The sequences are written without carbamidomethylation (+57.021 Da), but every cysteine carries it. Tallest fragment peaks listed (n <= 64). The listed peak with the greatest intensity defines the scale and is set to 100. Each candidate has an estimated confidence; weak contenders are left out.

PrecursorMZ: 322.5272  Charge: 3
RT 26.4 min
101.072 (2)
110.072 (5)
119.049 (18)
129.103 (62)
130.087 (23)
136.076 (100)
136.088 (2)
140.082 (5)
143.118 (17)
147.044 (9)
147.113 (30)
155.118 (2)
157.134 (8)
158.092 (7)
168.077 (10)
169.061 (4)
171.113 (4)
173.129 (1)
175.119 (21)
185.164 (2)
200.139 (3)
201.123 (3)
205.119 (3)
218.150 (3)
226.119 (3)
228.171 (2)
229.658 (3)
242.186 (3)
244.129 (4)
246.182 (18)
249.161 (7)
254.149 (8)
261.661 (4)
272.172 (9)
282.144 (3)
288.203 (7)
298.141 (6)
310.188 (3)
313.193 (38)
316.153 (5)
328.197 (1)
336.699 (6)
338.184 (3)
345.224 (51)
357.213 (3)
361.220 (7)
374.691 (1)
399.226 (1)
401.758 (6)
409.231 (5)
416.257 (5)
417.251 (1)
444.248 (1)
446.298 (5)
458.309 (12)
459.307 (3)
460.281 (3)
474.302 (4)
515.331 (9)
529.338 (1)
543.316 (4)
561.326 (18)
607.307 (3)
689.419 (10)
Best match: YLKDSIVK - confident
Mods: none; Monoisotopic mass: 964.5593 Da; Mass error: +0.5 ppm; Source protein: Pyruvate:ferredoxin oxidoreductase (pfo, Q183B6); Location: 580-587; Taxon: Clostridioides difficile; Observed mass: 964.560 Da
Fragment ions:
129.103  y1-H2O
130.087  y1-NH3
136.076  immonium Y
147.113  y1
228.171  y2-H2O
246.182  y2
249.161  a2
298.141  internal DSI-H2O
316.153  internal DSI
336.699  y6-NH3^2+
357.213  internal LKD
401.758  y7^2+
444.248  internal LKDS
446.298  y4
543.316  y5-H2O
561.326  y5
607.307  b5
689.419  y6

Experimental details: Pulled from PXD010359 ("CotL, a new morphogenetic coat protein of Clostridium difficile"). The origin of the sample is Clostridioides difficile 630. Experimental condition: strain: 630; material: spores; extract: total spore proteins, urea 8 M. The enzyme used for digestion was trypsin. The instrument in this experiment was Q Exactive HF; ions were fragmented by HCD.